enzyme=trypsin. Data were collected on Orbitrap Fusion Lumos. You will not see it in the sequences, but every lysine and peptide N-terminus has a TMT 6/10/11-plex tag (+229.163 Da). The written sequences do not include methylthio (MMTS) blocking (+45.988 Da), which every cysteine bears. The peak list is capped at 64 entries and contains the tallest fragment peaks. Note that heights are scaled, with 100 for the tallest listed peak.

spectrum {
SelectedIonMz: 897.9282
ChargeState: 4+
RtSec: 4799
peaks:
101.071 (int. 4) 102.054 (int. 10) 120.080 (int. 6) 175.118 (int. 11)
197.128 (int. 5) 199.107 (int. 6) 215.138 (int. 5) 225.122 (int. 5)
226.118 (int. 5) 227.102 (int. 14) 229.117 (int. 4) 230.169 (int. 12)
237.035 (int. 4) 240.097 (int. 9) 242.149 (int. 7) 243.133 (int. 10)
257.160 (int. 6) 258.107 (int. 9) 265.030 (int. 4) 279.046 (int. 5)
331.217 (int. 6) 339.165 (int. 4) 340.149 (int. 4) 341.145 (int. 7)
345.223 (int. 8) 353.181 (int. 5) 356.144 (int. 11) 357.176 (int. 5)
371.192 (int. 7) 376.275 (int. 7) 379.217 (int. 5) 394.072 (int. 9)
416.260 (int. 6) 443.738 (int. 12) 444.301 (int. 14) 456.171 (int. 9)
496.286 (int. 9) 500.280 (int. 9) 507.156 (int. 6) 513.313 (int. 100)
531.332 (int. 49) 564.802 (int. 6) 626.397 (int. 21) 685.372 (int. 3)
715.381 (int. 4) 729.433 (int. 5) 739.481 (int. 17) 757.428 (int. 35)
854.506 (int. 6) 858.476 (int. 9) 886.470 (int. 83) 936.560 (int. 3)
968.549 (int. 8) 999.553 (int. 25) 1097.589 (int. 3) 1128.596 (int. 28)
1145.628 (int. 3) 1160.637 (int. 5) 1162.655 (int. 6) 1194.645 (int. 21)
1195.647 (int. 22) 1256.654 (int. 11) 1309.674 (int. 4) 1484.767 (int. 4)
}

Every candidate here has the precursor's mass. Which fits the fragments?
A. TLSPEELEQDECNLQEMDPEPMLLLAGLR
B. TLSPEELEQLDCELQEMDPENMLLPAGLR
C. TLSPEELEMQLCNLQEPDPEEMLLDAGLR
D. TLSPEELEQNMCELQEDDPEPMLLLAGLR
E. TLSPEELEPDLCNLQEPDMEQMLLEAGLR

B, namely TLSPEELEQLDCELQEMDPENMLLPAGLR. Matched b and y ions stand at 11 for A, 16 for B, 10 for C, 11 for D and 10 for E.

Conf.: 90%
What each peak is:
101.071 Imm-Q
102.054 Imm-E
175.118 y1
199.107 PE-CO internal
215.138 EL-CO internal
225.122 EL-H2O internal
226.118 PAG internal
227.102 PE internal
229.117 LD internal
230.169 intact tag
237.035 DC-CO internal
240.097 EQ-H2O internal
242.149 QL internal
243.133 EL internal
257.160 y5 2+
258.107 EQ internal
265.030 DC internal
279.046 CE internal
331.217 b1
341.145 PEN internal
345.223 y3
353.181 LEQ-H2O internal
356.144 PEE internal
357.176 QLD internal
371.192 LEQ internal
394.072 DCE internal
416.260 y4
444.301 b2
456.171 DPEN internal
496.286 y5-NH3
507.156 LDCE internal
513.313 y5
531.332 b3
626.397 y6
729.433 a5
739.481 y7
757.428 b5
858.476 a6
886.470 b6
999.553 b7
1128.596 b8
1256.654 b9
1484.767 b11